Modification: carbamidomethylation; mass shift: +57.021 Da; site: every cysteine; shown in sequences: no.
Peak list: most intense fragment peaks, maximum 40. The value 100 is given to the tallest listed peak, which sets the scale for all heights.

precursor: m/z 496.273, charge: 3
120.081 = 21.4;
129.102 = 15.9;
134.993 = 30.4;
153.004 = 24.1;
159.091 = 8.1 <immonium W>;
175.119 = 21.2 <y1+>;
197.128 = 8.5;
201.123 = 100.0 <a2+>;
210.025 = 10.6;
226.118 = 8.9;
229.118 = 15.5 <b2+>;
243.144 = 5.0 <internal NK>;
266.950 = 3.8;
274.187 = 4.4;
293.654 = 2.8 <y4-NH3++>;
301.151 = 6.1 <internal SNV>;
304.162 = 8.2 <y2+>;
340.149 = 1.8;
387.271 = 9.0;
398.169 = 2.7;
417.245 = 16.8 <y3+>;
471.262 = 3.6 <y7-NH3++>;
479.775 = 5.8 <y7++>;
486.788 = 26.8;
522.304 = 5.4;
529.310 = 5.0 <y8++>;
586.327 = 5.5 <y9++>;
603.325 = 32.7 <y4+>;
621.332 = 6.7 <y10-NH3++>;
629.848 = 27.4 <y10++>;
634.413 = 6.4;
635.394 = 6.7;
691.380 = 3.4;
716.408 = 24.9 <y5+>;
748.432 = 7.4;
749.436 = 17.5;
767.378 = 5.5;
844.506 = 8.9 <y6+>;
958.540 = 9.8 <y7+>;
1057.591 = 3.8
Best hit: DLSNVNKLWLER (very high, 99%)
PTMs: none; Elemental formula: C66H107N19O20; Intensity explained: 58%; Bond coverage: 10 of 11; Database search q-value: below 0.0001; Taxon: Caenorhabditis elegans

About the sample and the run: The sample material stems from Caenorhabditis elegans. Recorded for this sample: material: whole worms; extract: tryptic digest of worm lysate. Digestion enzyme: trypsin. Recorded on Q Exactive.